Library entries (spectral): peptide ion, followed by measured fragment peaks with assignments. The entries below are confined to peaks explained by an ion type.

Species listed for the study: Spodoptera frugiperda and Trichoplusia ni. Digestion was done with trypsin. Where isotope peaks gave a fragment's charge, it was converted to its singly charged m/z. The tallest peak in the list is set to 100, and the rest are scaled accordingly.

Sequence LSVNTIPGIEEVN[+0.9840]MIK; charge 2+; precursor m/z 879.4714
1458.737:2 [y13], 1344.717:2 [y12],
1243.661:6 [y11], 1130.577:100 [y10],
1112.564:6 [y10-H2O], 1033.526:5 [y9],
976.508:1 [y8], 863.413:4 [y7],
734.374:3 [y6], 625.321:8 [internal PGIEEV],
610.360:3 [b6-H2O], 605.332:6 [y5],
565.796:2 [y10²⁺], 526.250:9 [internal PGIEE],
515.281:4 [b5], 506.264:13 [y4],
498.261:4 [b5-NH3], 497.272:12 [b5-H2O],
487.288:2 [a5], 480.249:4 [y8-NH3²⁺],
414.234:2 [b4], 402.201:4 [internal SVNT],
397.207:7 [b4-NH3], 391.241:4 [y3],
329.181:2 [internal NTI], 315.166:3 [internal VNT],
311.172:5 [internal NTI-H2O], 301.151:2 [internal SVN],
297.157:4 [internal VNT-H2O], 282.180:5 [b3-H2O],
268.166:2 [internal IPG], 260.197:2 [y2],
216.098:4 [internal NT], 214.119:1 [internal VN],
201.124:4 [b2], 198.088:5 [internal NT-H2O],
155.081:1 [internal PG], 147.113:2 [y1]
Confidence in the match: confident